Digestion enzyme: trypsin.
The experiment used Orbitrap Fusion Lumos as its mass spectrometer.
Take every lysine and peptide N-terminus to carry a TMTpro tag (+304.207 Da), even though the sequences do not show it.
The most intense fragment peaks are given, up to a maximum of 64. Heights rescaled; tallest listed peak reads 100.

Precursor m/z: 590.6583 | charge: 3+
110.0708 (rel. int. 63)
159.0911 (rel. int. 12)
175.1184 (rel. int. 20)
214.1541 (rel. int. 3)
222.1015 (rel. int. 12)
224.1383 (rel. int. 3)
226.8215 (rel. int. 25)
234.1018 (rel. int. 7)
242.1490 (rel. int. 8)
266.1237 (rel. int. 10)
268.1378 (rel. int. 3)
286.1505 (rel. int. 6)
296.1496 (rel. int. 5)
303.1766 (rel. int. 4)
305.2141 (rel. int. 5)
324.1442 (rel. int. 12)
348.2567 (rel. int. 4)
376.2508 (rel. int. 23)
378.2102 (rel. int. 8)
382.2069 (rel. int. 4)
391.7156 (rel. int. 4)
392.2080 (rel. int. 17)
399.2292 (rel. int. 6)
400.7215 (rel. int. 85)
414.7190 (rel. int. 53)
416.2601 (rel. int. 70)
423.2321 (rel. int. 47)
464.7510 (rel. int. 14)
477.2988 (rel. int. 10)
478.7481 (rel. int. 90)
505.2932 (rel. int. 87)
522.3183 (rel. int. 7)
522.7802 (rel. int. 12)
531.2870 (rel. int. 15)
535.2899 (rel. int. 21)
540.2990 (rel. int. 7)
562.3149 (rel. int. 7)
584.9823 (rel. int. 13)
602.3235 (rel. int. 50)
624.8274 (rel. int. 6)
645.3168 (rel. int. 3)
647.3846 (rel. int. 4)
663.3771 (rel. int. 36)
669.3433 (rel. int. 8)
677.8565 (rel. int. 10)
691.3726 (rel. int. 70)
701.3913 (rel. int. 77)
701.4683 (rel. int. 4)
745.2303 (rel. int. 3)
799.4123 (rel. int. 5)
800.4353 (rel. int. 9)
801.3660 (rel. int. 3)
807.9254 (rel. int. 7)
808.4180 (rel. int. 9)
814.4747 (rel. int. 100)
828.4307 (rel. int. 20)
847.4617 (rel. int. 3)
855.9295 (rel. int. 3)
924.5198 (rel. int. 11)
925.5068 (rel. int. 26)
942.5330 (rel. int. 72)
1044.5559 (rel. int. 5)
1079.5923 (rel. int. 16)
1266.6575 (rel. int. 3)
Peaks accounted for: 175.1184 y_1 +R; 303.1766 y_2 +Q; 416.2601 y_3 +L; 531.2870 y_4 +D; 602.3235 y_5 +A; 701.3913 y_6 +V; 814.4747 y_7 +L; 942.5330 y_8 +Q; 1079.5923 y_9 +H; 540.2990 y_9 2+; 376.2508 b_1 +A; 505.2932 b_2 +E; 691.3726 b_3 +W; 828.4307 b_4 +H; 414.7190 b_4 2+; 478.7481 b_5 2+ +Q; 535.2899 b_6 2+ +L; 677.8565 b_9 2+ +VAD; 286.1505 y_2-NH3; 399.2292 y_3-NH3; 924.5198 y_8-H2O; 925.5068 y_8-NH3; 624.8274 y_10-NH3 2+; 669.3433 b_9-NH3 2+; 348.2567 a_1; 477.2988 a_2; 663.3771 a_3; 800.4353 a_4; 584.9823 p-NH3 3+; 214.1541 int(QL-CO); 242.1490 int(QL); 266.1237 int(HQ); 296.1496 int(WH-CO); 324.1442 int(WH); 110.0708 imm H; 159.0911 imm W; 305.2141 tag ion
Likeliest peptide: AEWHQLVADLQR
Confidence: 99%
Could also be: nothing close
Modified residues: only the fixed ones
Precursor mass error: -0.8 ppm
Share of listed intensity explained: 78%
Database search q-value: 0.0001
Observed mass: 1768.953 Da
Order not fixed by the main ion series: none